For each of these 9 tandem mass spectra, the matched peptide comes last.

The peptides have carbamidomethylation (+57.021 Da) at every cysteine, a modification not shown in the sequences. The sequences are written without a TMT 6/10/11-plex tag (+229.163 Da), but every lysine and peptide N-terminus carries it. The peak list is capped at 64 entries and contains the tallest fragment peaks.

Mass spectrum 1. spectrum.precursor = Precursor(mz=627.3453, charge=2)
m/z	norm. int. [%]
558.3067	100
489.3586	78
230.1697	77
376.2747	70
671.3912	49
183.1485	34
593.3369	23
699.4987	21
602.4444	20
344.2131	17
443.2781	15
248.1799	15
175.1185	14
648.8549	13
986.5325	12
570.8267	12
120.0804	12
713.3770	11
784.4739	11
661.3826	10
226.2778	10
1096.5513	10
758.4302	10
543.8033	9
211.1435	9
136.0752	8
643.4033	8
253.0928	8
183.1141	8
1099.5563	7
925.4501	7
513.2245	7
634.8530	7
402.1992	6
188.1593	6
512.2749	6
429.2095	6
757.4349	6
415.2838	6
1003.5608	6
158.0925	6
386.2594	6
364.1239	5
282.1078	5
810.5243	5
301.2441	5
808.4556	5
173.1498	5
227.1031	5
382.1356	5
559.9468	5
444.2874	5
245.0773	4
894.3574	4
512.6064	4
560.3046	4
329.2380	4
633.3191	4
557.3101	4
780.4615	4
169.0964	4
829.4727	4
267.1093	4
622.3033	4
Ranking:
1. VGFAGFPSSR (confidence 90%)
Chemical formula: C55[13C]4H89N14[15N]O15
Fragment annotation: 175.1185 y1 | 925.4501 y9 | 329.2380 b1 | 386.2594 b2 | 661.3826 b5 | 808.4556 b6 | 158.0925 y1-NH3 | 429.2095 y4-NH3 | 301.2441 a1 | 780.4615 a6 | 120.0804 immonium F | 230.1697 whole tag

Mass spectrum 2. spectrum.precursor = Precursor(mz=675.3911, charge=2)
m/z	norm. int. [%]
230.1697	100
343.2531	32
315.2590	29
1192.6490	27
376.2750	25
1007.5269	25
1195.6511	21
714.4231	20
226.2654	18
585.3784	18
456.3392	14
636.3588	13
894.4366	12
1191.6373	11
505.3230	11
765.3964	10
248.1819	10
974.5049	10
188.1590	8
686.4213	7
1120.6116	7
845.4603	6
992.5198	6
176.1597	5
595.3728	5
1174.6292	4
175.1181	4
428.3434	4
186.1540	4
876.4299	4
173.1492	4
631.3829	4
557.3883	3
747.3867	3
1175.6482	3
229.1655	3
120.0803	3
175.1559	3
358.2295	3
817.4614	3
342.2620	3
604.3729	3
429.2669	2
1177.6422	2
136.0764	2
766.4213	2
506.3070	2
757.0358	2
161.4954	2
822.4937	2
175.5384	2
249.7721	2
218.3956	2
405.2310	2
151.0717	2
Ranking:
1. ILEEMEK (confidence 98%)
Chemical formula: C54[13C]8H106N10[15N]2O18S
Fragment annotation: 376.2750 y1 | 505.3230 y2 | 636.3588 y3 | 765.3964 y4 | 894.4366 y5 | 1007.5269 y6 | 343.2531 b1 | 456.3392 b2 | 585.3784 b3 | 714.4231 b4 | 845.4603 b5 | 974.5049 b6 | 747.3867 y4-H2O | 876.4299 y5-H2O | 315.2590 a1 | 428.3434 a2 | 557.3883 a3 | 230.1697 whole tag

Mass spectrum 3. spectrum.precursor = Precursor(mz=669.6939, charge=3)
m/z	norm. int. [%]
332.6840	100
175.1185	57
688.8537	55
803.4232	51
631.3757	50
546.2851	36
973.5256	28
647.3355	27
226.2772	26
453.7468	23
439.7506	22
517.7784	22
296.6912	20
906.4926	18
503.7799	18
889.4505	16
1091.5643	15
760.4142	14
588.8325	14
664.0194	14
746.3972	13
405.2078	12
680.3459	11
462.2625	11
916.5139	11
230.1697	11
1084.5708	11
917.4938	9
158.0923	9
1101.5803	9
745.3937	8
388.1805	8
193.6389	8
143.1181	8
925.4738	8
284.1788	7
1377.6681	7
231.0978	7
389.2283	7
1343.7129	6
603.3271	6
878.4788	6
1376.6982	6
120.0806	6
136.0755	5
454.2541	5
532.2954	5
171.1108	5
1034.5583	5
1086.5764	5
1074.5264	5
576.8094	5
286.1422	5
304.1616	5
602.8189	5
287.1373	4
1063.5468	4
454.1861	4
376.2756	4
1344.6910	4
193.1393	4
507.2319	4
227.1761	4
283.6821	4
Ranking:
1. RYDLEQGLGDLLTER (confidence 99%)
Chemical formula: C84[13C]4H144N23[15N]O29
Fragment annotation: 175.1185 y1 | 304.1616 y2 | 405.2078 y3 | 631.3757 y5 | 746.3972 y6 | 803.4232 y7 | 916.5139 y8 | 973.5256 y9 | 1101.5803 y10 | 1343.7129 y12 | 193.6389 b1^2+ | 332.6840 b3^2+ | 389.2283 b4^2+ | 906.4926 b5 | 453.7468 b5^2+ | 1034.5583 b6 | 517.7784 b6^2+ | 1091.5643 b7 | 546.2851 b7^2+ | 602.8189 b8^2+ | 1376.6982 b10 | 688.8537 b10^2+ | 745.3937 b11^2+ | 158.0923 y1-NH3 | 287.1373 y2-NH3 | 388.1805 y3-NH3 | 1084.5708 y10-NH3 | 647.3355 b3-NH3 | 760.4142 b4-NH3 | 889.4505 b5-NH3 | 1074.5264 b7-NH3 | 680.3459 b10-NH3^2+ | 664.0194 parent-NH3^3+ | 143.1181 internal GL-CO | 171.1108 internal GL | 227.1761 internal LL | 231.0978 internal TE | 136.0755 immonium Y | 230.1697 whole tag

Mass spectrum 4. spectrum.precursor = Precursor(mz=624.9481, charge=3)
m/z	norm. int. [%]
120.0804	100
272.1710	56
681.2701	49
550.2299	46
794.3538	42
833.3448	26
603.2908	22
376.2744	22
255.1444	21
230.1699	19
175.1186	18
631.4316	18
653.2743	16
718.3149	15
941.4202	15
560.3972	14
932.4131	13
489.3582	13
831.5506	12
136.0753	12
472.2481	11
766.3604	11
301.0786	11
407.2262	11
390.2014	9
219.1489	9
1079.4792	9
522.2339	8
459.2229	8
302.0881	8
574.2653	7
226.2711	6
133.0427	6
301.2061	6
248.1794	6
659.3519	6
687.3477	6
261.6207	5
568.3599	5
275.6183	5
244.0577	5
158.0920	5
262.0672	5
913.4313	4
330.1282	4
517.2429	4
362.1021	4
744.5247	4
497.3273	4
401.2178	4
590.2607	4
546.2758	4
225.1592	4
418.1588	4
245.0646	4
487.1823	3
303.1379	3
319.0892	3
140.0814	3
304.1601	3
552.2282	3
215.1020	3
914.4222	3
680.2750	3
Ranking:
1. CCMLFVDDMAEPR (confidence 99%)
Chemical formula: C75[13C]4H126N19[15N]O24S4
Fragment annotation: 175.1186 y1 | 272.1710 y2 | 401.2178 y3 | 472.2481 y4 | 603.2908 y5 | 718.3149 y6 | 833.3448 y7 | 932.4131 y8 | 1079.4792 y9 | 390.2014 b1 | 550.2299 b2 | 681.2701 b3 | 794.3538 b4 | 941.4202 b5 | 158.0920 y1-NH3 | 255.1444 y2-NH3 | 522.2339 a2 | 653.2743 a3 | 766.3604 a4 | 913.4313 a5 | 215.1020 internal VD | 330.1282 internal VDD | 362.1021 internal DDM | 552.2282 internal CMLF | 120.0804 immonium F | 133.0427 immonium C(cam) | 230.1699 whole tag

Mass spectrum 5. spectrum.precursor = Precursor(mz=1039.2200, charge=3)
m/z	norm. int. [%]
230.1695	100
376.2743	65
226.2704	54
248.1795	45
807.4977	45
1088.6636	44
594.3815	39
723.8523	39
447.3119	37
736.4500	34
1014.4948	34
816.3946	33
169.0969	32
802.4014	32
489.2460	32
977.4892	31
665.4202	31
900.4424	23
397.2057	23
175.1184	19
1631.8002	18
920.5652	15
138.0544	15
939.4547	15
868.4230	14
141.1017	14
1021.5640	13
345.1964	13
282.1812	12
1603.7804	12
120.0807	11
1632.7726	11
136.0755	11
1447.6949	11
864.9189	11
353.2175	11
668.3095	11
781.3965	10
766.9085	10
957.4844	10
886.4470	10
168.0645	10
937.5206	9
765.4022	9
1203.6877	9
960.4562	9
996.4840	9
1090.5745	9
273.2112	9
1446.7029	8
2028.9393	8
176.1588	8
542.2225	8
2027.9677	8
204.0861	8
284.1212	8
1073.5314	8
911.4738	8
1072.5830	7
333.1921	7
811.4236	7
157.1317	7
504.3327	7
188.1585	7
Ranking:
1. DYTRPDLPSGDGQPALDPAIAAAFAK (confidence 99%)
Chemical formula: C134[13C]8H221N33[15N]2O43
Fragment annotation: 376.2743 y1 | 447.3119 y2 | 594.3815 y3 | 665.4202 y4 | 736.4500 y5 | 807.4977 y6 | 920.5652 y7 | 1088.6636 y9 | 1203.6877 y10 | 345.1964 b1 | 765.4022 b4 | 977.4892 b6 | 489.2460 b6^2+ | 1090.5745 b7 | 1446.7029 b11 | 723.8523 b11^2+ | 1631.8002 b13 | 816.3946 b13^2+ | 864.9189 b14^2+ | 900.4424 b15^2+ | 2027.9677 b17 | 1014.4948 b17^2+ | 960.4562 b6-NH3 | 1073.5314 b7-NH3 | 1603.7804 a13 | 141.1017 internal PA-CO | 169.0969 internal PA | 282.1812 internal PAL | 284.1212 internal DPA | 353.2175 internal PAIA | 397.2057 internal PALD | 542.2225 internal PSGDGQ | 120.0807 immonium F | 136.0755 immonium Y | 230.1695 whole tag | 1447.6949 b11 M+1

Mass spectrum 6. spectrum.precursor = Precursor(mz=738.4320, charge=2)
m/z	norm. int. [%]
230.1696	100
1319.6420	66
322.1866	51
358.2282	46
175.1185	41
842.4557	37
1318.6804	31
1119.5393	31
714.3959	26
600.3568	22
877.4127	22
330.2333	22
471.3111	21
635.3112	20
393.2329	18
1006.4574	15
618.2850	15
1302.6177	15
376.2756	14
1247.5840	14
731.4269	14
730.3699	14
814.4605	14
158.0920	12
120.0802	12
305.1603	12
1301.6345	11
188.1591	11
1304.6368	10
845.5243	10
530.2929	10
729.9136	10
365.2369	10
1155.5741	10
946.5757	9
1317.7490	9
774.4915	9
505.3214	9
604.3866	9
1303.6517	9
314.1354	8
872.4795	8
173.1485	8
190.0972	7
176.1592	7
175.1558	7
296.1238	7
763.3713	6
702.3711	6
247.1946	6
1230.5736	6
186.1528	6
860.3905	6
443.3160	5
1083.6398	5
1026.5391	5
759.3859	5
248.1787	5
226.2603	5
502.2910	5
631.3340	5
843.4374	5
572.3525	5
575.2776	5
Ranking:
1. YHTAGLVEK (confidence 90%)
Chemical formula: C62[13C]8H112N14[15N]2O18
Fragment annotation: 376.2756 y1 | 505.3214 y2 | 604.3866 y3 | 774.4915 y5 | 845.5243 y6 | 946.5757 y7 | 1083.6398 y8 | 393.2329 b1 | 530.2929 b2 | 631.3340 b3 | 702.3711 b4 | 759.3859 b5 | 872.4795 b6 | 365.2369 a1 | 502.2910 a2 | 729.9136 parent-NH3^2+ | 230.1696 whole tag

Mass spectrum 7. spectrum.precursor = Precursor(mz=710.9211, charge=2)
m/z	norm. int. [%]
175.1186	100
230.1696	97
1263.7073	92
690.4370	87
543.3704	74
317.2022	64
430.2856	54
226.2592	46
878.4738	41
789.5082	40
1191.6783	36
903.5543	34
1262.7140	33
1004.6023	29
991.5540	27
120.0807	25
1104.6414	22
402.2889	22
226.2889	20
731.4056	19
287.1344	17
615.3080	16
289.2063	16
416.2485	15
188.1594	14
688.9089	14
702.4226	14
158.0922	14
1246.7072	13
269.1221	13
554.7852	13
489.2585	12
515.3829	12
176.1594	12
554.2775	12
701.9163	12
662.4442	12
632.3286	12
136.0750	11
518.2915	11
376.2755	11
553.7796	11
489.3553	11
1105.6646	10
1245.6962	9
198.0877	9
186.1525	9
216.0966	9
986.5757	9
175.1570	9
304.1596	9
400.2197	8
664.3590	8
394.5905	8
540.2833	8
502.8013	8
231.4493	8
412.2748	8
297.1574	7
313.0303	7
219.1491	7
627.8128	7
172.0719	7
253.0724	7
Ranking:
1. SLLFVNTLER (confidence 99%)
Chemical formula: C62[13C]4H110N15[15N]O18
Fragment annotation: 175.1186 y1 | 304.1596 y2 | 518.2915 y4 | 632.3286 y5 | 731.4056 y6 | 878.4738 y7 | 991.5540 y8 | 1104.6414 y9 | 317.2022 b1 | 430.2856 b2 | 543.3704 b3 | 690.4370 b4 | 789.5082 b5 | 903.5543 b6 | 1004.6023 b7 | 1246.7072 b9 | 158.0922 y1-NH3 | 287.1344 y2-NH3 | 400.2197 y3-NH3 | 615.3080 y5-NH3 | 412.2748 b2-H2O | 986.5757 b7-H2O | 289.2063 a1 | 402.2889 a2 | 515.3829 a3 | 662.4442 a4 | 701.9163 parent-H2O^2+ | 198.0877 internal NT-H2O | 216.0966 internal NT | 120.0807 immonium F | 230.1696 whole tag | 702.4226 parent-H2O^2+ M+1

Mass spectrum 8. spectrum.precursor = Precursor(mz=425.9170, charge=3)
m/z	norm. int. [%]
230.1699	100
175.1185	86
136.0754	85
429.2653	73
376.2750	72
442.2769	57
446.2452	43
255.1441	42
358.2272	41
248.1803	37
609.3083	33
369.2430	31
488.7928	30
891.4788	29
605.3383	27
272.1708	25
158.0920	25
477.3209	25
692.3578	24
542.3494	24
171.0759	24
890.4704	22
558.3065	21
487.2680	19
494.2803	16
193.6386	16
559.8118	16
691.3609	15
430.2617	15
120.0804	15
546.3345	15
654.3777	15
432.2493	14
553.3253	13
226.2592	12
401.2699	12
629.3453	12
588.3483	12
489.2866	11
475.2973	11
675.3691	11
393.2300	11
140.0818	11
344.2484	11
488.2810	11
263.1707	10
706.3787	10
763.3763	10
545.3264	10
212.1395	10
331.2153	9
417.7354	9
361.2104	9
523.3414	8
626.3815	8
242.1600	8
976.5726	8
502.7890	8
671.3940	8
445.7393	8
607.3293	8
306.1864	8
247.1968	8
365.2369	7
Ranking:
1. RPSTYGIPR (confidence 99%)
Chemical formula: C54[13C]4H95N16[15N]O15
Fragment annotation: 175.1185 y1 | 272.1708 y2 | 442.2769 y4 | 605.3383 y5 | 706.3787 y6 | 890.4704 y8 | 445.7393 y8^2+ | 193.6386 b1^2+ | 671.3940 b4 | 417.7354 b5^2+ | 891.4788 b6 | 446.2452 b6^2+ | 502.7890 b7^2+ | 158.0920 y1-NH3 | 255.1441 y2-NH3 | 553.3253 b3-NH3 | 654.3777 b4-NH3 | 494.2803 b7-NH3^2+ | 136.0754 immonium Y | 230.1699 whole tag

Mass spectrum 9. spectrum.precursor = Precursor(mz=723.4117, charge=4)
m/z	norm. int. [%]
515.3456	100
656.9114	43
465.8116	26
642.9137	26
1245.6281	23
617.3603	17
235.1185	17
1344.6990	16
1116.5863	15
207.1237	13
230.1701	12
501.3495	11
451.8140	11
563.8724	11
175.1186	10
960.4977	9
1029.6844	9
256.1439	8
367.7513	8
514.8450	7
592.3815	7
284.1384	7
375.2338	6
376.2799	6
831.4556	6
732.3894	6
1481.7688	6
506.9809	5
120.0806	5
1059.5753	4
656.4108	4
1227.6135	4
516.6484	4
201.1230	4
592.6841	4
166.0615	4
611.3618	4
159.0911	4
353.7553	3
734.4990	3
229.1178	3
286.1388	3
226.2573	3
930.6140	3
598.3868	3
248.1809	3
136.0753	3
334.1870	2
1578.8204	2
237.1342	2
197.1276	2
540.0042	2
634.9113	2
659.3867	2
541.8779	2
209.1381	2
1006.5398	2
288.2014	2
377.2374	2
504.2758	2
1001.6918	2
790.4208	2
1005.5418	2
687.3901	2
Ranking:
1. FKPVVPWPHVEGVEVDLESIR (confidence 99%)
Chemical formula: C130[13C]8H214N30[15N]2O35
Fragment annotation: 175.1186 y1 | 288.2014 y2 | 375.2338 y3 | 504.2758 y4 | 617.3603 y5 | 732.3894 y6 | 831.4556 y7 | 960.4977 y8 | 1059.5753 y9 | 1116.5863 y10 | 1245.6281 y11 | 1344.6990 y12 | 1481.7688 y13 | 1578.8204 y14 | 377.2374 b1 | 734.4990 b2 | 367.7513 b2^2+ | 930.6140 b4 | 465.8116 b4^2+ | 1029.6844 b5 | 515.3456 b5^2+ | 563.8724 b6^2+ | 656.9114 b7^2+ | 611.3618 b12^3+ | 687.3901 b14^3+ | 1227.6135 y11-H2O | 1001.6918 a5 | 197.1276 internal PV | 201.1230 internal SI | 207.1237 internal PH-CO | 209.1381 internal HV-CO | 229.1178 internal VE | 235.1185 internal PH | 237.1342 internal HV | 256.1439 internal PW-CO | 284.1384 internal PW | 286.1388 internal VEG | 334.1870 internal PHV | 120.0806 immonium F | 159.0911 immonium W | 230.1701 whole tag

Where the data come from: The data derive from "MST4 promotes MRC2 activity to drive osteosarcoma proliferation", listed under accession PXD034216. Sample species: Homo sapiens. Sample conditions: strain: SaOS-2; material: osteosarcoma cells; tmt mix: MST4 overexpression and empty vector control, three replicates each. Enzyme used for proteolysis: trypsin. Peptides were fragmented with HCD and the spectra were recorded on Orbitrap Fusion.